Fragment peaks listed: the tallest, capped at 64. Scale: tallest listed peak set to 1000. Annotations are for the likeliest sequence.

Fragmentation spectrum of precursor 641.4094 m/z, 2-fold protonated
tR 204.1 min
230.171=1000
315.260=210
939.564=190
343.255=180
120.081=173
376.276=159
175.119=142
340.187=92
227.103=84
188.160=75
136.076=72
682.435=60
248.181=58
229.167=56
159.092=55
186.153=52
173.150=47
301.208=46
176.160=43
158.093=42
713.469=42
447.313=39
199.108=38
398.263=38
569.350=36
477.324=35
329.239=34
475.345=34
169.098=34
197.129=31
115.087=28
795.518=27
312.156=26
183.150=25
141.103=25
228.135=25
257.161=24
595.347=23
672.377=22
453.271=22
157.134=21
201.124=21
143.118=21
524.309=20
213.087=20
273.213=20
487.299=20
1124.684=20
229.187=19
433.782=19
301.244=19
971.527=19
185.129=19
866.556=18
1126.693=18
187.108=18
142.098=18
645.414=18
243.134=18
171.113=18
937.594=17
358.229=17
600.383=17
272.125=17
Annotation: [(175.119, "y1 +R"), (487.299, "y5"), (600.383, "y6 +L"), (713.469, "y7 +L"), (939.564, "y9 +PE"), (343.255, "b1 +[TMT6plex]-L"), (569.350, "b3 +PE"), (682.435, "b4 +L"), (795.518, "b5 +L"), (866.556, "b6 +A"), (937.594, "b7 +A"), (158.093, "y1-NH3"), (257.161, "y2-NH3"), (315.260, "a1"), (340.187, "internal PEL"), (453.271, "internal PELL"), (524.309, "internal PELLA"), (595.347, "internal PELLAA"), (230.171, "cleaved tag")]
Proposed peptide: [TMT6plex]-LPELLAAAVR
Probability: 99%
Elemental formula: C56[13C]4H105N14[15N]O15; Monoisotopic mass: 1280.8019 Da; Error: +1.8 ppm; Observed mass: 1280.804 Da; Residues whose order the peaks leave open: P2-E3, A8-V9

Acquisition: In terms of species, the sample is from Emiliania huxleyi. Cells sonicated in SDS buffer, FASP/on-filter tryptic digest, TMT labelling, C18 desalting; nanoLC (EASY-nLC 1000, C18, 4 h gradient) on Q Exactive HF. Proteins were proteolysed with trypsin. Tandem mass spectra were obtained on Q Exactive HF by means of HCD fragmentation.